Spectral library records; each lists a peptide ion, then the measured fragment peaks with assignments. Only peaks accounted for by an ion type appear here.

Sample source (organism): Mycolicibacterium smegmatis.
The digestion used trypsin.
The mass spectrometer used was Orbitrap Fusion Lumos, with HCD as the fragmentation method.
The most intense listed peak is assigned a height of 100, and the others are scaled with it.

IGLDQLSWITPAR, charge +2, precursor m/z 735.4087
143.1171|4.8 a2;
171.1119|12.2 b2;
175.1181|7.6 y1;
229.1176|4.1 LD internal;
244.0912|9.6 DQ internal;
284.1955|6.7 b3;
286.1385|9.8 GLD internal;
326.1804|5.3 y3-NH3;
343.2074|41.6 y3;
357.1756|9.2 LDQ internal;
399.2218|12.9 b4;
414.1970|7.6 GLDQ internal;
444.2544|50.5 y4;
509.2702|5.2 b5-H2O;
510.2542|6.2 b5-NH3;
527.2803|11.4 b5;
557.3383|30.8 y5;
622.3503|5.5 b6-H2O;
640.3649|6.3 b6;
709.3814|5.1 b7-H2O;
743.4166|43.9 y6;
830.4480|100.0 y7;
895.4650|4.1 b8-H2O;
943.5311|37.5 y8;
1071.5901|14.0 y9;
1186.6187|12.6 y10;
1356.7246|5.2 y12
Confidence: confident

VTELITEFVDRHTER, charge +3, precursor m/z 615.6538
173.1275|25.6 a2;
175.1181|9.8 y1;
183.1118|9.2 b2-H2O;
201.1222|16.2 b2;
203.1014|3.6 TE-CO internal;
231.0959|10.0 TE internal;
243.1331|3.3 EL internal;
312.1532|12.1 b3-H2O;
330.1643|9.5 b3;
344.1794|4.4 TEL internal;
349.6870|10.9 y5^2;
425.2339|3.8 b4-H2O;
443.2487|5.8 b4;
530.2672|8.4 y8^2;
594.7896|12.8 y9^2;
645.3119|59.6 y10^2;
698.3649|10.9 y5;
701.8539|55.3 y11^2;
758.3951|60.1 y12^2;
822.9161|100.0 y13^2;
873.4393|60.1 y14^2
Confidence: confident

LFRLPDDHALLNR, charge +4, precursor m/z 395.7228
158.0914|2.0 y1-NH3;
175.1175|20.8 y1;
225.0965|6.8 DH-CO internal;
253.0913|15.8 DH internal;
272.1335|16.6 y2-NH3;
289.1599|13.6 y2;
304.1747|13.8 FR internal;
362.2144|22.6 y6^2;
385.2175|8.8 y3-NH3;
389.2639|11.2 a3;
402.2436|45.9 y3;
489.5977|24.0 y12^3;
489.9321|26.8 y12^3 isotope;
515.3271|84.8 y4;
525.7674|8.8 y9^2;
586.3638|100.0 y5;
646.3644|3.5 b11^2;
723.4241|6.9 y6;
742.4202|2.8 b6;
838.4479|2.4 y7;
857.4468|9.4 b7;
953.4770|3.3 y8
Confidence: confident